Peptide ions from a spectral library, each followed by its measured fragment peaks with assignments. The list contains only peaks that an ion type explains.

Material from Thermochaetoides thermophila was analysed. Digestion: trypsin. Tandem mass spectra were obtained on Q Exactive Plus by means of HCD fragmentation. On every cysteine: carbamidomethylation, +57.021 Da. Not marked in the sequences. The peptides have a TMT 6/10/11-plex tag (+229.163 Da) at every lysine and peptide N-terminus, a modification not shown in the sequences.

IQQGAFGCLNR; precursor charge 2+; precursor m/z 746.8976
120.080	121	Imm-F
175.118	404	y1
230.170	947	tag ion
272.134	152	y2-NH3
315.258	485	a1
343.253	562	b1
471.312	358	b2
571.374	113	a3
599.370	224	b3
619.298	120	y5
656.392	212	b4
699.434	110	a5
727.430	496	b5
737.884	112	precursor-H2O++
738.378	518	precursor-NH3++
766.365	186	y6
874.496	272	b6
894.423	489	y8
931.519	268	b7
1005.451	98	y9-NH3
1022.480	370	y9
1063.552	124	a8
1091.546	384	b8
1133.520	261	y10-NH3
1150.539	999	y10
1204.631	102	b9
Probability correct: 99%

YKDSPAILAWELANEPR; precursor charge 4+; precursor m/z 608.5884
159.091	358	Imm-W
175.118	34	y1
255.144	64	y2-NH3
258.123	38	internal AW
272.171	241	y2
316.128	36	internal WE
433.262	144	b3++
476.778	65	b4++
515.256	162	y4
560.321	68	internal KDS
560.822	678	b6++
586.293	348	y5
617.364	999	b7++
673.906	676	b8++
699.377	414	y6
709.425	654	b9++
810.410	42	y7-H2O
828.419	288	y7
866.986	98	b11++
1014.498	172	y8
1085.535	84	y9
Probability correct: 99%

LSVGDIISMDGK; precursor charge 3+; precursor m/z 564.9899
104.053	44	Imm-M
191.084	74	internal SM-CO
201.123	29	internal IS
219.079	35	internal SM
230.170	52	tag ion
334.105	21	internal SMD
343.254	26	b1
376.274	65	y1
430.285	33	b2
433.296	392	y2
529.354	54	b3
530.313	22	y3-H2O
548.323	499	y3
586.375	37	b4
679.363	169	y4
701.401	999	b5
748.384	40	y5-H2O
766.395	430	y5
786.492	38	a6
814.486	613	b6
879.479	38	y6
927.570	86	b7
996.591	94	b8-H2O
1014.602	41	b8
Probability correct: 99%

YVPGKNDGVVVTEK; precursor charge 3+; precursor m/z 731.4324
230.170	592	tag ion
376.274	363	y1
393.232	452	b1
464.305	128	a2
492.301	458	b2
606.364	272	y3
616.854	769	b7++
645.366	143	b8++
694.898	331	b9++
705.433	279	y4
725.430	127	precursor-H2O+++
744.434	291	b10++
793.967	189	b11++
804.502	251	y5
850.999	999	y12++
900.534	219	y13++
960.599	437	y7
Probability correct: 99%